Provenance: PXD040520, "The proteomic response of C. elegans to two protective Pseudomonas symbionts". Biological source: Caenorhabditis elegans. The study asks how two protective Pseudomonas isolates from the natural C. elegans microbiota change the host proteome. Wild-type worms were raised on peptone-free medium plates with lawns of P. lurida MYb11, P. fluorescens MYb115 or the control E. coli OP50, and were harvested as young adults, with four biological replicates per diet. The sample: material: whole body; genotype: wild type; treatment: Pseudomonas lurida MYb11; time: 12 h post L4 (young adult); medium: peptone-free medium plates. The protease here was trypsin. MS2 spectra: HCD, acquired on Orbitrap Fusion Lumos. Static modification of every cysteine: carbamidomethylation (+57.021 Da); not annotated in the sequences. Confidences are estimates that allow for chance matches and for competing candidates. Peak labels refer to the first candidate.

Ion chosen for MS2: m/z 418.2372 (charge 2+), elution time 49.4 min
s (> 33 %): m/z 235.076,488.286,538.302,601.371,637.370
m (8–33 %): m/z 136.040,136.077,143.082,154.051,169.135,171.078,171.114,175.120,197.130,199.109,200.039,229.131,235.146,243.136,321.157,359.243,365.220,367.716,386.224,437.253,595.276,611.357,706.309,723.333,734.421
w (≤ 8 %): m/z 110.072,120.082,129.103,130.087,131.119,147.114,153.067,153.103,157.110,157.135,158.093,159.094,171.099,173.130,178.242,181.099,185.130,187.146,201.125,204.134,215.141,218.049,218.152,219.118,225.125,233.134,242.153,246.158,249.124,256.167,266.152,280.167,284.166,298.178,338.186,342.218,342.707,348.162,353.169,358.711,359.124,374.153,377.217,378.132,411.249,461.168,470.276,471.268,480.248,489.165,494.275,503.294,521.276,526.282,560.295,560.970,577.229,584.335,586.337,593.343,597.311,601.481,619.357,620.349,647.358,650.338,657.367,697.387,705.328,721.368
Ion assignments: immonium Y = 136.077 | y1-H2O = 157.110 | y1-NH3 = 158.093 | a2 = 171.114 | y1 = 175.120 | b2-H2O = 181.099 | b2 = 199.109 | b3-H2O = 280.167 | b3 = 298.178 | y2-NH3 = 321.157 | y2 = 338.186 | y6-H2O 2+ = 358.711 | y6 2+ = 367.716 | y3 = 437.253 | y4-NH3 = 521.276 | y4 = 538.302 | y5-H2O = 619.357 | y5-NH3 = 620.349 | y5 = 637.370 | y6 = 734.421
Suggested sequence: TPVTVYR (secure)
PTMs: none | Intensity explained: 35% | Bonds covered: 6 of 6 | Protein: Uncharacterized protein ZK512.7 (ZK512.7, P34645) | Species: Caenorhabditis elegans | Precursor neutral mass: 834.460 Da | Order not shown by the fragments: none
Looks chimeric with: LQDDFAK/2 at m/z 418.71, with y1 = 147.114 | y2 = 218.152 | b2 = 242.153 | y3 = 365.220 | y4 = 480.248 | y5 = 595.276 | y6 = 723.333